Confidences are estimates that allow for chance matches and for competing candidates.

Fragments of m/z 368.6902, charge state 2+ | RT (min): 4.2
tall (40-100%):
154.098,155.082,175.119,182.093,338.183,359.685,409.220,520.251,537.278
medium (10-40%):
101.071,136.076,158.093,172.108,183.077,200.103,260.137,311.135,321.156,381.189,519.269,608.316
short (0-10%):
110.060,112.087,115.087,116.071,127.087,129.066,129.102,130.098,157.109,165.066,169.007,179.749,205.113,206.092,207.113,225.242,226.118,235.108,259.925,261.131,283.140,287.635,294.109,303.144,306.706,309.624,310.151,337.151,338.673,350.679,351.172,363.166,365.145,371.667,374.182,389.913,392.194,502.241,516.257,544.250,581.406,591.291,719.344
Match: QAGAFSR, 0.75
Precursor neutral mass: 735.366 Da
Assignments:
a1	101.071
imm. R-NH3	112.087
internal AG	129.066
y1-H2O	157.109
y1-NH3	158.093
a2	172.108
y1	175.119
b2-H2O	182.093
b2-NH3	183.077
b2	200.103
internal FS-CO	207.113
internal FS	235.108
y5-H2O²⁺	260.137
b4-H2O	310.151
b4-NH3	311.135
precursor-H2O²⁺	359.685
internal GAFS	363.166
y3-NH3	392.194
y3	409.220
y5-H2O	519.269
y5-NH3	520.251
y5	537.278
b6-H2O	544.250
y6-NH3	591.291
y6	608.316

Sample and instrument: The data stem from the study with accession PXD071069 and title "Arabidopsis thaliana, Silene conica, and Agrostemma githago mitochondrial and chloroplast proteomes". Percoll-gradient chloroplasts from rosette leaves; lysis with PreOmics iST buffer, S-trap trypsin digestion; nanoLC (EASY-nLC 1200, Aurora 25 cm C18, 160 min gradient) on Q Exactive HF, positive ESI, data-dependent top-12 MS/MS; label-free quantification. Recorded for this sample: organism: Arabidopsis thaliana; strain: Col-0; material: purified chloroplasts from rosette leaves; time: about 9 weeks after sowing; medium: potting mix, short day (10 h light); extract: PreOmics iST lysis, S-trap tryptic digest. The peptides result from digestion with trypsin. Spectra were recorded on Q Exactive HF using HCD fragmentation.